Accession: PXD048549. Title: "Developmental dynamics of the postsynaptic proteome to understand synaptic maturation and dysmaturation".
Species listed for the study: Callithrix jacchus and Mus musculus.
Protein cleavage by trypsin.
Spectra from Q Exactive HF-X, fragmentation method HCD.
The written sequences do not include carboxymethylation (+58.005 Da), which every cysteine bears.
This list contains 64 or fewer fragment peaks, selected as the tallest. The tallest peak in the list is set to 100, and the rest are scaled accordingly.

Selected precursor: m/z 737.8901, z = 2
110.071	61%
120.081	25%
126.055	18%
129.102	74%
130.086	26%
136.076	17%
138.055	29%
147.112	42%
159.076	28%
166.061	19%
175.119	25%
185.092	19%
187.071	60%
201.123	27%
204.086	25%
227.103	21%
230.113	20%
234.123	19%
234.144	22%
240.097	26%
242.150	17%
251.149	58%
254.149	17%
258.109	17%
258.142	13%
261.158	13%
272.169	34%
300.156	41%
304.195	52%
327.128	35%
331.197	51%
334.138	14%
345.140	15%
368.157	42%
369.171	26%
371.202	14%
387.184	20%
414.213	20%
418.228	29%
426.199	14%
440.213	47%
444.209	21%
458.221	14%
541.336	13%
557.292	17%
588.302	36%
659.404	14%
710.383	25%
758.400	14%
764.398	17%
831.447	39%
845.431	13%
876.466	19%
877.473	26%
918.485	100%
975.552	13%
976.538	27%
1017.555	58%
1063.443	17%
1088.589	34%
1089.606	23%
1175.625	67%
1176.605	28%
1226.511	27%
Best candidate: DAISAVSGDKLSPSK [99%]
Calculated monoisotopic mass: 1473.7675 Da | Bond coverage: 11 of 14
Annotation:
y1	147.112
y2	234.144
y3	331.197
y4	418.228
y6	659.404
y8	831.447
y9	918.485
y10	1017.555
y11	1088.589
y12	1175.625
b2	187.071
b3	300.156
b4	387.184
b5	458.221
b6	557.292
y1-18	129.102
y1-17	130.086
b4-18	369.171
b5-18	440.213
a2	159.076
SAV internal	258.142